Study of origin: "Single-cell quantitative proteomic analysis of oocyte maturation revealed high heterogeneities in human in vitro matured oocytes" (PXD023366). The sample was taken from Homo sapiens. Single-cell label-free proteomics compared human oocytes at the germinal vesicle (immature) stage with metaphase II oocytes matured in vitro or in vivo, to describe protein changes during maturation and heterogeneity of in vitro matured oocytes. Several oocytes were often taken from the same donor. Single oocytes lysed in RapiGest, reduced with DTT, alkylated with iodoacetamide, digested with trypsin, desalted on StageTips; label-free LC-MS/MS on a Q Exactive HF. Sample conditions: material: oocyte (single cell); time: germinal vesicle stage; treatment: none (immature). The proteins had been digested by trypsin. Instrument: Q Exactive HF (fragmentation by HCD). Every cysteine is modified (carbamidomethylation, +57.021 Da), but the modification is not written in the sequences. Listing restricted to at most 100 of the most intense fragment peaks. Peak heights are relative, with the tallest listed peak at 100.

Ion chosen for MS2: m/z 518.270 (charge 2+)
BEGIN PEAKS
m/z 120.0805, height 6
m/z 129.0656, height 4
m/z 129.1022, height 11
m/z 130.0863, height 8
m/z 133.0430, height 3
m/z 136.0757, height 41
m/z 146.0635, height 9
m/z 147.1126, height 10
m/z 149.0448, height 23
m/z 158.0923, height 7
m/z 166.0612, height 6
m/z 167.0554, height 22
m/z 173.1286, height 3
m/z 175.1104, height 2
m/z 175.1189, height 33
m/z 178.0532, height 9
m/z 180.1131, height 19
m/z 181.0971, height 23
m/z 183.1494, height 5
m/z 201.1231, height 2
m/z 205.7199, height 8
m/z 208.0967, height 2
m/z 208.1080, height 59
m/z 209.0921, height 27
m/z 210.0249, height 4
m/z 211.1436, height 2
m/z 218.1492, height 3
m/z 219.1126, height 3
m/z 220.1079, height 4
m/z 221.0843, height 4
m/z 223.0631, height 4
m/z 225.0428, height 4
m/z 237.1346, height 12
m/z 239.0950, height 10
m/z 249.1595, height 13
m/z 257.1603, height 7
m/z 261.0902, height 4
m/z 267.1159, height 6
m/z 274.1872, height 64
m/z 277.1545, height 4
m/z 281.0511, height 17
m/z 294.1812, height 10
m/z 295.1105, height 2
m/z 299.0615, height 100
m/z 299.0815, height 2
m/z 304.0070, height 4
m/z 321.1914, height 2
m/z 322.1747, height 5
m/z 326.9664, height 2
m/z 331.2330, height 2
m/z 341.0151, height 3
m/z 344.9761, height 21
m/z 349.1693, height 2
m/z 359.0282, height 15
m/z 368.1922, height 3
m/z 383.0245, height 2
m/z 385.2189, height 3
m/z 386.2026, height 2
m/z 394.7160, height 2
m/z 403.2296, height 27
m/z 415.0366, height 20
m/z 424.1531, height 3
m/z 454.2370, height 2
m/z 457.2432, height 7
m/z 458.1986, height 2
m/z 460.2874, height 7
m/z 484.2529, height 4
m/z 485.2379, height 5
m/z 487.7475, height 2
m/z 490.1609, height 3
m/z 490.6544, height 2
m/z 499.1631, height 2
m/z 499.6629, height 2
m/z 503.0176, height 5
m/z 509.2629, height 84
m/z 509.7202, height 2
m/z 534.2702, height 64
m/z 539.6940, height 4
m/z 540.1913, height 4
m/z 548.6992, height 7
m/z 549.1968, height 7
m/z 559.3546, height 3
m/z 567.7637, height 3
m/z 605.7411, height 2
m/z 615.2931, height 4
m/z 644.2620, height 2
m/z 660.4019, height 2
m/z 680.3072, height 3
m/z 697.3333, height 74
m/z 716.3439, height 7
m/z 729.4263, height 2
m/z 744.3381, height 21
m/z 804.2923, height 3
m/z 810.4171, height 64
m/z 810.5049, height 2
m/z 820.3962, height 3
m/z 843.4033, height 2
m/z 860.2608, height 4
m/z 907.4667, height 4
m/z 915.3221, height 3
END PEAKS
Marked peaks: 175.12 y1 +R; 274.19 y2 +V; 403.23 y3 +E; 534.27 y4 +M; 697.33 y5 +Y; 349.17 y5(2+); 810.42 y6 +I; 907.47 y7 +P; 454.24 y7(2+); 158.09 y1-NH3; 257.16 y2-NH3; 385.22 y3-H2O; 386.20 y3-NH3; 680.31 y5-NH3; 208.11 b2-H2O; 209.09 b2-NH3; 321.19 b3-H2O; 322.17 b3-NH3; 484.25 b4-H2O; 485.24 b4-NH3; 615.29 b5-H2O; 744.34 b6-H2O; 843.40 b7-H2O; 509.26 p-H2O(2+); 183.15 int. PI-CO; 211.14 int. PI; 249.16 int. IY-CO; 261.09 int. ME; 267.12 int. YM-CO; 277.15 int. IY; 295.11 int. YM; 424.15 int. YME; 136.08 immonium Y
Suggested sequence: QPIYMEVR, firm, 99%
Modifications: none; Formula: C46H74N12O13S; Protein match: Zona pellucida sperm-binding protein 2 (ZP2, Q05996); Residues: 522-529; Protein's organism: Homo sapiens; Neutral mass: 1034.525 Da; Stretches of unproven order: none